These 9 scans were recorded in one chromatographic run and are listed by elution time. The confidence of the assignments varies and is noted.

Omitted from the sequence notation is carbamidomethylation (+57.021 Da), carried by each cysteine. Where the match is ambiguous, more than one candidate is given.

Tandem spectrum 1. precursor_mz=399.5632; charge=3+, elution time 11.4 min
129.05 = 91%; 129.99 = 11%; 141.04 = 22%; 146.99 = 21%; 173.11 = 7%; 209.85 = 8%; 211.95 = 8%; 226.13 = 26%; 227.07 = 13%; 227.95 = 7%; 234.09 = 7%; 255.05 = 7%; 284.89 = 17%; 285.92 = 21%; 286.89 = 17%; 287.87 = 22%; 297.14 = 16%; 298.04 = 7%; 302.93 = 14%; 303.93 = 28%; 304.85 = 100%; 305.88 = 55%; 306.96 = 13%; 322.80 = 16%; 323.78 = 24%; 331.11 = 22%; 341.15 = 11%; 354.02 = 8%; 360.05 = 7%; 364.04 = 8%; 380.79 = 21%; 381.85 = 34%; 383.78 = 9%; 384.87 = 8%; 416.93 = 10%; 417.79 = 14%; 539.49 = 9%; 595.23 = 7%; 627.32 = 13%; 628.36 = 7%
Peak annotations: none
Likeliest peptide: unknown
Measured neutral mass: 1195.668 Da

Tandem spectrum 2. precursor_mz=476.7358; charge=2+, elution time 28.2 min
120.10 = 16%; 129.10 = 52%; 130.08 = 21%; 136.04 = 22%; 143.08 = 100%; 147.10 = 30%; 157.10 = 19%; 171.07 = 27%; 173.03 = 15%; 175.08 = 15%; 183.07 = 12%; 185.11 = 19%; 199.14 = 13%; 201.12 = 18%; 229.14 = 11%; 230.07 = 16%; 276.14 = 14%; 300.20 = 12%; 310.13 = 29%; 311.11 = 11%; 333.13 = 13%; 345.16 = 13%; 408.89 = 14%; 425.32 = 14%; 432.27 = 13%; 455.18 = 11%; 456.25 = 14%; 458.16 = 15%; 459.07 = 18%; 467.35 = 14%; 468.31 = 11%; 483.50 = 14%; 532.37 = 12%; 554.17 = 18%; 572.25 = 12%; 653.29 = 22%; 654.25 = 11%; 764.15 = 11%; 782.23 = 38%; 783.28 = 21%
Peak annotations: y1 +K 147.10, y2 +Y 310.13, y4 +ED 554.17, y5 +V 653.29, y6 +E 782.23, b2 +AV 171.07, b3 +E 300.20, y1-H2O 129.10, a2 143.08, Y immonium 136.04, y5 M+1 654.25, y6 M+1 783.28
Likeliest peptide: AVEVEDYK - 0.95
Molecular formula: C42H65N9O16 | Matched intensity: 49% | Measured neutral mass: 951.457 Da

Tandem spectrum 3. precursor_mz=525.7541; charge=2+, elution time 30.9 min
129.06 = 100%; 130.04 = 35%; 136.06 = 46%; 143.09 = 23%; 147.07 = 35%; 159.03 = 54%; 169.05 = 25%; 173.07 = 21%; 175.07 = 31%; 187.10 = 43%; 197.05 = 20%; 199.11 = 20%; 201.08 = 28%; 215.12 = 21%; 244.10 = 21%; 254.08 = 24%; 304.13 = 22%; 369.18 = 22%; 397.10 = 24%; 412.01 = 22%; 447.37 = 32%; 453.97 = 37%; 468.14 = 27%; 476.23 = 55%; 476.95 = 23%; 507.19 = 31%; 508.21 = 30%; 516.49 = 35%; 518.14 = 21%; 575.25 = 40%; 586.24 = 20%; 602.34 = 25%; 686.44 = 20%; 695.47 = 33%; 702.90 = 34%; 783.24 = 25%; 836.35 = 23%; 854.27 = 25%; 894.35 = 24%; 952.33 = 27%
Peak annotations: y1 +R 175.07, y4 +GQS 447.37, y5 +A 518.14, y6 +G 575.25, y8 +NF 836.35, y9^2 +V 468.14, b2 +DV 215.12, b4 +NF 476.23, y2-H2O 244.10, b2-H2O 197.05, b6-H2O 586.24, a2 187.10, prec-H2O^2 516.49
Likeliest peptide: DVNFGAGQSR - 0.85
Molecular formula: C43H67N15O16 | Matched intensity: 32% | Measured neutral mass: 1049.494 Da

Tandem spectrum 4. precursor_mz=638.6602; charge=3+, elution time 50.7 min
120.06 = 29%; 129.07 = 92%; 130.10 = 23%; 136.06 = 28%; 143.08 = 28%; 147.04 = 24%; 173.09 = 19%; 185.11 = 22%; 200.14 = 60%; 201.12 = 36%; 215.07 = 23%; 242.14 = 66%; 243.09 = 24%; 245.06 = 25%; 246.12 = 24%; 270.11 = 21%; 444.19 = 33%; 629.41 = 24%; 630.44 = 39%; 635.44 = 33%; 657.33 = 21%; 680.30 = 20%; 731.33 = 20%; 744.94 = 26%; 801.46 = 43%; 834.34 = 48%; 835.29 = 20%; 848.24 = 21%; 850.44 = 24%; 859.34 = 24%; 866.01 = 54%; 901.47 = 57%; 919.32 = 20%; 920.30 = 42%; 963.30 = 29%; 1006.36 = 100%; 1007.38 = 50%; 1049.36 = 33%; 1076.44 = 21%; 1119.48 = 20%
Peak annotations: y1 +K 147.04, y3^2 +VV 173.09, y4 +V 444.19, y6 +VN 657.33, b11^2 629.41, y1-H2O or b2^2 129.07, F immonium 120.06, Y immonium 136.06
Likeliest peptide: QKYSFSENDGTVNVVVK - 0.80
Measured neutral mass: 1912.959 Da

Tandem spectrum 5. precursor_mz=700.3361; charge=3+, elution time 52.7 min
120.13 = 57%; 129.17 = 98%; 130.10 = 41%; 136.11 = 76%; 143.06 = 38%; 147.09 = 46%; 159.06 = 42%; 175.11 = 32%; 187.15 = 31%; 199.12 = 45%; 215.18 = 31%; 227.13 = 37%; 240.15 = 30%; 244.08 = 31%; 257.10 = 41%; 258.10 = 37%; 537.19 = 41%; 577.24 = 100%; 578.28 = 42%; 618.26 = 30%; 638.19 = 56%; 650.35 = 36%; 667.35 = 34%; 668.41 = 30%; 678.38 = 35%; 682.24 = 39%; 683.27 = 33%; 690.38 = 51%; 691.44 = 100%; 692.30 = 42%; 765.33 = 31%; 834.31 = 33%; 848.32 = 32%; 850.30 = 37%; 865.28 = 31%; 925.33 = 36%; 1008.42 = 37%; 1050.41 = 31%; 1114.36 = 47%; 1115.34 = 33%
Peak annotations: y1 +K 147.09, y5 577.24, y6 +L 690.38, y7 +C 850.30, y9 +GT 1008.42, b5 537.19, b6 +T 638.19, b8 +PV 834.31, F immonium 120.13, y5 M+1 578.28
Likeliest peptide: GDQHVTPVEQGTCLPGFEK - 0.99
Molecular formula: C90H139N25O31S | Matched intensity: 29% | Measured neutral mass: 2097.986 Da

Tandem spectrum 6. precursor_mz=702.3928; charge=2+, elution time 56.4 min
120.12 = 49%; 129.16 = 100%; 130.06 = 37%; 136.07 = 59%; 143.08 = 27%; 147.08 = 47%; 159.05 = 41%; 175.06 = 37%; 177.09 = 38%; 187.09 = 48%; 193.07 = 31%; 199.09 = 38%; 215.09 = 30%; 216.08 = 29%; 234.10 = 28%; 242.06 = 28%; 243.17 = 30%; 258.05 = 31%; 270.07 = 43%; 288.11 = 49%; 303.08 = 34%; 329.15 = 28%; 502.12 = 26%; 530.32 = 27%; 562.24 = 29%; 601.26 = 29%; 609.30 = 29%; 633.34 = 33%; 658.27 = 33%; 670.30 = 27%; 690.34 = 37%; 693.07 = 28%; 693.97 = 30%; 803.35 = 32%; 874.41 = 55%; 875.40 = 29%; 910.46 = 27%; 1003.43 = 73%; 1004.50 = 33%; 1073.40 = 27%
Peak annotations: y1 +K 147.08, y2 +S 234.10, y5 +SQL 562.24, y6 +K 690.34, y7 +L 803.35, y8 +A 874.41, y9 +E 1003.43, y11^2 +TI 609.30, b2 +DA 187.09, b3 +T 288.11, b5 +IE 530.32, b6 +A 601.26, y1-H2O 129.16, y3-H2O 329.15, b3-H2O 270.07, a2 159.05, a5 or y9^2 502.12, prec-H2O^2 693.07, y8 M+1 875.40, y9 M+1 1004.50
Likeliest peptide: DATIEALKSQLSK - 0.99
Molecular formula: C60H106N16O22 | Matched intensity: 55% | Measured neutral mass: 1402.771 Da

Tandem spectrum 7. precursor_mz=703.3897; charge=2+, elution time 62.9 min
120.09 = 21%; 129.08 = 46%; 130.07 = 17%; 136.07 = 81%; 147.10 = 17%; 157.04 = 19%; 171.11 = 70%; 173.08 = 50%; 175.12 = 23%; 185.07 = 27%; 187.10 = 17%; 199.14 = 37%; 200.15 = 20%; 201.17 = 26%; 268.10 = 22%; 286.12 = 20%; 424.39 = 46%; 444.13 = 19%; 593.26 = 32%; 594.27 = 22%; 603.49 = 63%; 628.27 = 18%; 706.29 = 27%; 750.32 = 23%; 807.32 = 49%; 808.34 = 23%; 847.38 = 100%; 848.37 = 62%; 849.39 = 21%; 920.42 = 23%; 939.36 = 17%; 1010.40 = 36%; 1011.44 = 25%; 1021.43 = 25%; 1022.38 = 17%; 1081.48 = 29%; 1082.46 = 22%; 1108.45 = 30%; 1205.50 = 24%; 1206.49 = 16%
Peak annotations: y1 +K 147.10, y5 593.26, y6 +I 706.29, y7 +T 807.32, y8 +L 920.42, y9 +T 1021.43, y10 +S 1108.45, y11 +P 1205.50, y11^2 603.49, b2 +SI 201.17, y1-H2O 129.08, a2 173.08, F immonium 120.09, y7 M+1 808.34, y9 M+1 1022.38, y11 M+1 1206.49
Likeliest peptide: SIPSTLTIGNQFK - 0.99
Molecular formula: C63H104N16O20 | Matched intensity: 38% | Measured neutral mass: 1404.765 Da

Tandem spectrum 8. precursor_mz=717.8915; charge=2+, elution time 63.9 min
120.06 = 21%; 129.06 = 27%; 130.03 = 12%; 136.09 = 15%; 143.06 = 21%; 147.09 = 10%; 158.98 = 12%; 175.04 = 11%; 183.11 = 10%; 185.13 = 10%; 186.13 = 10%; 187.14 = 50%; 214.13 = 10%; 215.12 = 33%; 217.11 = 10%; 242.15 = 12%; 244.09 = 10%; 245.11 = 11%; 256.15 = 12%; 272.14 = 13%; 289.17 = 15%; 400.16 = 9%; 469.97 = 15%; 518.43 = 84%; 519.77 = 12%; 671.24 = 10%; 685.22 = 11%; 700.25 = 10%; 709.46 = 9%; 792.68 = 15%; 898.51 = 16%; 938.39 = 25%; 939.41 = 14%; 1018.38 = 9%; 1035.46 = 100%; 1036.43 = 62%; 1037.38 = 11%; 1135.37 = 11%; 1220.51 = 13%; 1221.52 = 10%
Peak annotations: y1 +R 175.04, y8 938.39, y8^2 469.97, y9 +P 1035.46, y9^2 518.43, y11 +GQ 1220.51, b2 +TL 215.12, b3 +G 272.14, b4 +Q 400.16, y9-NH3 1018.38, a2 187.14, a3 244.09, F immonium 120.06, Y immonium 136.09, y8 M+1 939.41, y9 M+1 1036.43, y11 M+1 1221.52
Likeliest peptide: TLGQPPATAIFYR - 0.85
Molecular formula: C67H103N17O18 | Matched intensity: 63% | Measured neutral mass: 1433.768 Da

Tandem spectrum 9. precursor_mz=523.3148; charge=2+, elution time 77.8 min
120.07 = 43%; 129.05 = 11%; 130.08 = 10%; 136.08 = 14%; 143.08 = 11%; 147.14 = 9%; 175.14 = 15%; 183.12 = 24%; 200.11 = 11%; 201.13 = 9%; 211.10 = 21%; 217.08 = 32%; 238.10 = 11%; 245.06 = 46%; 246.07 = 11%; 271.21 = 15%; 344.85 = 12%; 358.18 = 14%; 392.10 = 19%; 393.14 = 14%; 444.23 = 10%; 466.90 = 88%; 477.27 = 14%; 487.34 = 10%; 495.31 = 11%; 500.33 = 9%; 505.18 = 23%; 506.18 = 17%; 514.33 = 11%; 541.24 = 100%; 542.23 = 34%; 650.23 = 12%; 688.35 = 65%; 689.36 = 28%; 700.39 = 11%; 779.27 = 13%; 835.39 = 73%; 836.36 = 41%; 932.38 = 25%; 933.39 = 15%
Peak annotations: y1 +R 175.14, y4 +GLV 444.23, y5 +P 541.24, y5^2 271.21, y6 +F 688.35, y6^2 344.85, y7 +F 835.39, y8 +P 932.38, y8^2 466.90, b2 +LP 211.10, b3 +F 358.18, b4 +F 505.18, a2 183.12, prec-H2O^2 514.33, F immonium 120.07, y5 M+1 542.23, y6 M+1 689.36, y7 M+1 836.36, y8 M+1 933.39
Likeliest peptide: LPFFPGLVR - 0.90
Molecular formula: C53H80N12O10 | Matched intensity: 68% | Measured neutral mass: 1044.615 Da

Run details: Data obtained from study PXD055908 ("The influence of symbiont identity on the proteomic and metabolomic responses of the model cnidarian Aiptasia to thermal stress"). The sample was taken from Exaiptasia diaphana. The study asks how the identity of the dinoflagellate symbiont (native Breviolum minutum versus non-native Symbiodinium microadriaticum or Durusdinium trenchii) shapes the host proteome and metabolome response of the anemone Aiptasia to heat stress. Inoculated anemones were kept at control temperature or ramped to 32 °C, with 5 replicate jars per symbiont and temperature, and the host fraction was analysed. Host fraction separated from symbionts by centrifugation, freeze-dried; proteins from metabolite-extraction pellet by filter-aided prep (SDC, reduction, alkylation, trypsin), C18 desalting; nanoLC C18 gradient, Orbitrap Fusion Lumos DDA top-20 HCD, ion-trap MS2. The sample: material: host tissue fraction (symbionts removed). The proteins had been digested by trypsin. Instrument = Orbitrap Fusion Lumos; fragmentation = HCD. The fragment scans are low resolution (about ±0.5 m/z).